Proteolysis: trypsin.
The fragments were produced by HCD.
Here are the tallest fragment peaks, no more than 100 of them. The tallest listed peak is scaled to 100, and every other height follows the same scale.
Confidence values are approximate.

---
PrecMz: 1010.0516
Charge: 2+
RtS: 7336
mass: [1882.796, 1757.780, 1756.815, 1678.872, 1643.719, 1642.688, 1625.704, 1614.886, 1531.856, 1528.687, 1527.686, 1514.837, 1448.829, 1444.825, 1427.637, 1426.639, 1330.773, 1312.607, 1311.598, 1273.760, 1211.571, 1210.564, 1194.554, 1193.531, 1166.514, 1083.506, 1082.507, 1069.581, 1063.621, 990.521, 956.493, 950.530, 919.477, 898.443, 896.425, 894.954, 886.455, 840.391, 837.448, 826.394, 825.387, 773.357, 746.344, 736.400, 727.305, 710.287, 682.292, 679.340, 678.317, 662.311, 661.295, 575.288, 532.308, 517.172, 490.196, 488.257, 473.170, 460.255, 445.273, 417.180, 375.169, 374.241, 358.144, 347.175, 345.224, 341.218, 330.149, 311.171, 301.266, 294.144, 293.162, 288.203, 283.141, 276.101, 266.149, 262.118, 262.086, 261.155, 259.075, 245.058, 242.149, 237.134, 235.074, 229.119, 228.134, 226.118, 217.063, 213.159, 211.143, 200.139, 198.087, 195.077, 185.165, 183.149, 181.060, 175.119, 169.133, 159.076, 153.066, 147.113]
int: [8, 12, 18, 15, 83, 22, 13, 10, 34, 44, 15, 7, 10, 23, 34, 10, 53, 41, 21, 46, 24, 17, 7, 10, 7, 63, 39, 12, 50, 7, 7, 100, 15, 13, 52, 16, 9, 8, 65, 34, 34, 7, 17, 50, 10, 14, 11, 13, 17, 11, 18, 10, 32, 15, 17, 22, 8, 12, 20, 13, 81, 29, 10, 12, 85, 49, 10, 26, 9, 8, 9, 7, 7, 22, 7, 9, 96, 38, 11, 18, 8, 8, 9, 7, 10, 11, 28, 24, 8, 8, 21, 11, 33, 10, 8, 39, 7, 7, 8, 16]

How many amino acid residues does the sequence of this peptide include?
Peptide length = 19 residues.

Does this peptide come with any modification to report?
Yes, this peptide has oxidation on M4.

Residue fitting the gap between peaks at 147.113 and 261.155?
The gap comes to 114.042. The residue that fits is asparagine (N), residue mass 114.043.

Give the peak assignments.
y1 (147.11), y2 (261.16), y3 (374.24), y4 (445.27), y5 (532.31), y7 (736.40), y8 (837.45), y9 (950.53), y10 (1063.62), y12 (1273.76), y13 (1330.77), y14 (1444.83), y15 (1531.86), y16 (1678.87), b2 (213.16), b3 (341.22), b4 (488.26), b5 (575.29), b7 (746.34), b9 (956.49), b10 (1069.58), y15-NH3 (1514.84), y16-CH4SO (1614.89), y17-H2O 2+ (894.95), b8-H2O (825.39), a2 (185.17), b8-H2O M+1 (826.39)

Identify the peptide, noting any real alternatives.
VIQM(ox)SNGPIILTGFSALNK
Estimated probability: 99%

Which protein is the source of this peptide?
Acetyl-CoA carboxylase (PANT1444_LOCUS14218, A0A7S0HNJ0, Phaeocystis antarctica), residues 1740 to 1758; it is shared, with other genes numbering 1.

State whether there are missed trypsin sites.
None.

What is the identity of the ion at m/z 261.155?
The peak at m/z 261.155 is the ion y2, which here means the last 2 residues (NK), charge 1+.